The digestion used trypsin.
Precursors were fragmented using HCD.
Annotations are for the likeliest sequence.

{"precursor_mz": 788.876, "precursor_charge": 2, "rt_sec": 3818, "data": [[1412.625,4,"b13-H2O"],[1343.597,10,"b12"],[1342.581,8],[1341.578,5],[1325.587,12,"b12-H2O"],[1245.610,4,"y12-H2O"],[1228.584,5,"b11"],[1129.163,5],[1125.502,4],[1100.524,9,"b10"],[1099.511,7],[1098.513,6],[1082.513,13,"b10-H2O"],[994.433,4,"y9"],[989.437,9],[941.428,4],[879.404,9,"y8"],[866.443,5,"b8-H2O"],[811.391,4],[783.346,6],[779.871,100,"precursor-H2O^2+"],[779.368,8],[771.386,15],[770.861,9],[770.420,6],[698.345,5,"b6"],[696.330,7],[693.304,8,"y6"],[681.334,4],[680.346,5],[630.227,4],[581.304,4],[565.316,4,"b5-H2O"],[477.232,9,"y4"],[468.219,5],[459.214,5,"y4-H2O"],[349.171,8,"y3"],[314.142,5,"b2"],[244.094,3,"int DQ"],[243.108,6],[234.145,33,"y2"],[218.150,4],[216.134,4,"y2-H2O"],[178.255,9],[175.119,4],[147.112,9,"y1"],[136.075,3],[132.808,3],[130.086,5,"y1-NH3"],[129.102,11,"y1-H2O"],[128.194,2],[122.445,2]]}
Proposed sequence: [Acetyl]-RDGVLDSVTDQDSK, probability 85%; anything else, probability 15%
Mods: acetylation on the N-terminus
Calculated mass: 1575.7376 Da
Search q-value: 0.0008
Residues the ladder does not order: R1-D2, G3-L5, S7-V8, T9-D10